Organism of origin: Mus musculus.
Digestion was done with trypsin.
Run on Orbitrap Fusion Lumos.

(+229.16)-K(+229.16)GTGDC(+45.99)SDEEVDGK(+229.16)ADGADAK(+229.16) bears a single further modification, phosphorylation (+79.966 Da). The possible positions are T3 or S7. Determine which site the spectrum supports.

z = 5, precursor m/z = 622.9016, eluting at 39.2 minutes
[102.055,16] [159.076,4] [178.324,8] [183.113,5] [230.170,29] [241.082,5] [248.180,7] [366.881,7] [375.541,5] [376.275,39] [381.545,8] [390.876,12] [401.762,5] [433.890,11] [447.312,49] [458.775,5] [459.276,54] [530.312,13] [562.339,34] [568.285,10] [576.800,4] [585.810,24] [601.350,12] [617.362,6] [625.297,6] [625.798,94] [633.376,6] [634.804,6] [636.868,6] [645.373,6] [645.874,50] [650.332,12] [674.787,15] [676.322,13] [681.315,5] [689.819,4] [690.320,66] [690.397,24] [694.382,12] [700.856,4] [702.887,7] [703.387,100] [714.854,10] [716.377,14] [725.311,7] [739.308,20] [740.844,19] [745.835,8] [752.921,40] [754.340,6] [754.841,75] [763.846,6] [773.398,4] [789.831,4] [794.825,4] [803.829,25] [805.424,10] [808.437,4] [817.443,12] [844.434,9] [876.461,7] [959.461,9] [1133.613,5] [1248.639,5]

S7 is the modified position, so the peptide reads (+229.16)-K(+229.16)GTGDC(+45.99)S(+79.97)DEEVDGK(+229.16)ADGADAK(+229.16). Evidence: b4++ at 401.762 and b5++ at 459.276. Fits S7. Does not fit T3.

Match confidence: firm, 98%
Assigned peaks: 102.055: Imm-E, 159.076: int(GT), 230.170: intact tag, 376.275: y1+, 401.762: b4++, 447.312: y2+, 459.276: b5++, 530.312: int(DGK(+229.16)), 562.339: y3+, 568.285: b7-H3PO4++, 601.350: int(DGK(+229.16)A), 617.362: y8++, 625.798: b8-H3PO4++, 633.376: y4+, 636.868: y9-H2O++, 645.874: y9++, 674.787: b8++, 690.320: b9-H3PO4++, 690.397: y5+, 694.382: y10-H2O++, 703.387: y10++, 739.308: b9++, 752.921: y11++, 754.841: b10-H3PO4++, 794.825: b10-H2O++, 803.829: b10++, 805.424: y6+, 808.437: y12-H2O++, 817.443: y12++, 876.461: y7+